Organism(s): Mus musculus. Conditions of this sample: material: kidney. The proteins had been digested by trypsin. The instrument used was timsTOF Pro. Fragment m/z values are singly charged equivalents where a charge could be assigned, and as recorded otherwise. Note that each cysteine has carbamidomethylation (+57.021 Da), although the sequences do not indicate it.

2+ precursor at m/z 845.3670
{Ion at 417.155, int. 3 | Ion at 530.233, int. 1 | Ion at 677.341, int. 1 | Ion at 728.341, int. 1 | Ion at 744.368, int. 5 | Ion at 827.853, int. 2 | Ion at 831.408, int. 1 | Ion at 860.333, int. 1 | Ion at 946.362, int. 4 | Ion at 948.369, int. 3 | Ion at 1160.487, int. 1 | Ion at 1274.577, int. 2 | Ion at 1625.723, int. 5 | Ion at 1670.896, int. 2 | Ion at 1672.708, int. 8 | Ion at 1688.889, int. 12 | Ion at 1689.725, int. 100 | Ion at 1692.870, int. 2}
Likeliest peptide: CQQLK[hydroxyisobutyryl]SCEEFM[Oxidation]K (0.40)
Marked peaks: 417.155 [b3], 530.233 [b4], 744.368 [b5], 831.408 [b6], 946.362 [y7], 1160.487 [y8], 1689.725 [precursor]